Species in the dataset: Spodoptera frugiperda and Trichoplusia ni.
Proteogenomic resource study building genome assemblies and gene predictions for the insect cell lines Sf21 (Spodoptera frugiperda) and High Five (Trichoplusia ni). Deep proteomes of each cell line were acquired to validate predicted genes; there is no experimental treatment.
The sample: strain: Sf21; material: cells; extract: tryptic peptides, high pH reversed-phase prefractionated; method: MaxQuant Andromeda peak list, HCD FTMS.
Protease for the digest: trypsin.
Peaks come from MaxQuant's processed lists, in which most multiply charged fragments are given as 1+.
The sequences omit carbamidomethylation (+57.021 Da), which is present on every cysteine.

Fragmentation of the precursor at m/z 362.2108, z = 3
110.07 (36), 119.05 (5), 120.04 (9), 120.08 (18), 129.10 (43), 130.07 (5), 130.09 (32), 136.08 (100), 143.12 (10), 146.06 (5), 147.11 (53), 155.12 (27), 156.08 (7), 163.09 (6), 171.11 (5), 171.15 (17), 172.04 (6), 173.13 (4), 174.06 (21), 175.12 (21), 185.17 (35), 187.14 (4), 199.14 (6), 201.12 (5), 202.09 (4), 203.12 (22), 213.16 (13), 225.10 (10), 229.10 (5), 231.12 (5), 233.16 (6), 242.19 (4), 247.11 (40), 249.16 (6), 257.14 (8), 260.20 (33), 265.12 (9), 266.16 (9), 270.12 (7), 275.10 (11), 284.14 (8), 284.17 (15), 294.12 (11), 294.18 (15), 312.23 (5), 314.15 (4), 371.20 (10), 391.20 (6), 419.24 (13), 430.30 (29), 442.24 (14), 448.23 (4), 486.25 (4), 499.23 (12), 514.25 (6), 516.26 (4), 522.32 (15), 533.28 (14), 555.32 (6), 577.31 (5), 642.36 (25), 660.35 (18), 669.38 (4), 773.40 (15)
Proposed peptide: LVVMSLASHK
Posterior probability: 99%
PTMs: none
Elemental formula: C48H85N13O13S
Monoisotopic mass: 1083.6111 Da
Share of listed intensity explained: 33%
Bonds covered: 8 of 9
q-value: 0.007
Neutral mass: 1083.611 Da
Stretches of unproven order: L1-V2
Annotation:
  110.07 H immonium
  129.10 y1-H2O+
  130.09 y1-NH3+
  147.11 y1+
  185.17 a2+
  213.16 b2+
  266.16 y2-H2O+
  284.17 y2+
  312.23 b3+
  371.20 y3+
  442.24 y4+
  555.32 y5+
  642.36 y6+
  773.40 y7+